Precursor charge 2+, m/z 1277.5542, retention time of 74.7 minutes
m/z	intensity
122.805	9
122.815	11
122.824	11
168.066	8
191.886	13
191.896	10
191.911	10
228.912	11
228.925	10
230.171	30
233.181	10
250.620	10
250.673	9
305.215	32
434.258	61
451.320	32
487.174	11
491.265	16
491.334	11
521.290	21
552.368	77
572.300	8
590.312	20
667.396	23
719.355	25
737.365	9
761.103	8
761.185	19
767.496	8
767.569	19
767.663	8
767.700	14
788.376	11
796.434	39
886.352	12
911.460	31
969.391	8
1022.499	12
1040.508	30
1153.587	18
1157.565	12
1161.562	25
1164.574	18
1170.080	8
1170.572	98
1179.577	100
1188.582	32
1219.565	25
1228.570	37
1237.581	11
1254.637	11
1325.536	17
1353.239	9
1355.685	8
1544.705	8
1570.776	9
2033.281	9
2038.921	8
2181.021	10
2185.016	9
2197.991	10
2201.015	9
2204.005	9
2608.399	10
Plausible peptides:
1. [TMTpro]-ESS[Phospho]ES[Phospho]TNTTIEDEDTK[TMTpro] (0.90)
2. [TMTpro]-ESSES[Phospho]T[Phospho]NTTIEDEDTK[TMTpro] (0.05)
These differ only in where the modification sits.
Formula: C85[13C]14H164N20[15N]4O49P2
Theoretical neutral mass: 2553.0905 Da
Precursor error: +1.3 ppm
Cleavages seen: 12 of 15
Precursor neutral mass: 2553.094 Da
Fragment ions under the best match: {"305.215": "cleaved tag", "434.258": "b1", "451.320": "y1", "521.290": "b2", "552.368": "y2", "590.312": "b3-H3PO4", "667.396": "y3", "719.355": "b4-H3PO4", "796.434": "y4", "886.352": "b5-H3PO4", "911.460": "y5", "1022.499": "y6-H2O", "1040.508": "y6", "1153.587": "y7", "1228.570": "precursor-H3PO4++", "1254.637": "y8", "1355.685": "y9", "1570.776": "y11"}

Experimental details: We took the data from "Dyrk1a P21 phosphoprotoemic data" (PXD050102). The sample analysed here came from Mus musculus. The enzyme used for digestion was trypsin. Fragmentation was carried out by HCD, with Orbitrap Fusion as the instrument.